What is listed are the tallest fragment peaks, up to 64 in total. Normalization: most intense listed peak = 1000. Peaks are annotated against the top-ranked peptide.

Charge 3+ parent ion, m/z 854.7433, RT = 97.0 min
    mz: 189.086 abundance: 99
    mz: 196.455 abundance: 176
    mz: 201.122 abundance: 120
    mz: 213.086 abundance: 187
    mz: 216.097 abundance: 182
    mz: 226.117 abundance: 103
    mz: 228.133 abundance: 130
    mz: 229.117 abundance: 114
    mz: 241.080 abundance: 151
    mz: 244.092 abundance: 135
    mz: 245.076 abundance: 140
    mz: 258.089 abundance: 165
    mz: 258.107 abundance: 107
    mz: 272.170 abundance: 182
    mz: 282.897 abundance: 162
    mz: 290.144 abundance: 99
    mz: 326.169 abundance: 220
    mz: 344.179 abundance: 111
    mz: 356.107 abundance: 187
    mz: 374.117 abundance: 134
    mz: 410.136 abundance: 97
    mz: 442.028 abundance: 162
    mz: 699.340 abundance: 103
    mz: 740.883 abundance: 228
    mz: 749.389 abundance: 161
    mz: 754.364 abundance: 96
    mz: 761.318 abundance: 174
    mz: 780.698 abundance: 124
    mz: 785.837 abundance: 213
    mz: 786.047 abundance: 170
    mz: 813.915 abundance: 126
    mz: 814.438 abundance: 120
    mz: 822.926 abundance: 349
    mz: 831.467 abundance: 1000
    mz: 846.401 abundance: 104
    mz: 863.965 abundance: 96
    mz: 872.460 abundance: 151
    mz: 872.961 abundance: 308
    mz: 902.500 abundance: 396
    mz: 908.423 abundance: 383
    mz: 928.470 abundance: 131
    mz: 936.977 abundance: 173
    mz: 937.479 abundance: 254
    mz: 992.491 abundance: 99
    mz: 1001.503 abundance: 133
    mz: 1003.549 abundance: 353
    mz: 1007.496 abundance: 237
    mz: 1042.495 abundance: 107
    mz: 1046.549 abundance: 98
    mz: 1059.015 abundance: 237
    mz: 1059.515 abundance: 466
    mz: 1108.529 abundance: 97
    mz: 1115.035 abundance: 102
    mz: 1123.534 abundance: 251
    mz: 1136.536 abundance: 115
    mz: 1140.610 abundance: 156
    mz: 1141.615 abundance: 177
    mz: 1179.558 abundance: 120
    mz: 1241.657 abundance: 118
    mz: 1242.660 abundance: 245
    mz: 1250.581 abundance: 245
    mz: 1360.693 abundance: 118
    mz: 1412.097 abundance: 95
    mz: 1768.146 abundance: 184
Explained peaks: 831.467 y7, 902.500 y8, 1003.549 y9, 1140.610 y10, 1241.657 y11, 749.389 y13^2+, 822.926 y14^2+, 872.460 y15^2+, 936.977 y16^2+, 1001.503 y17^2+, 1059.015 y18^2+, 1123.534 y19^2+, 189.086 b2, 814.438 y7-17, 740.883 y13-17^2+, 813.915 y14-18^2+, 928.470 y16-17^2+, 992.491 y17-18^2+, 356.107 int(EDE-18), 374.117 int(EDE), 872.961 y15^2+ M+1, 937.479 y16^2+ M+1, 1059.515 y18^2+ M+1, 1141.615 y10 M+1
Ranked matches:
1. TSQEDEEVFQQTHTAPPTTLFR | confident
PTMs: none; Elemental formula: C111H168N30O40; Mass error: +1.8 ppm; Explained intensity: 49%; From protein: Mitochondrial tRNA-specific 2-thiouridylase 1 (TRMU, A0A671YST6); Neutral mass: 2561.208 Da

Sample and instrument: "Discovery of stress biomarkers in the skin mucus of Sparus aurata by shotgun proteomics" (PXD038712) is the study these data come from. Organism of origin: Sparus aurata. Enzymatic digestion was performed using trypsin. The experiment used Q Exactive as its mass spectrometer.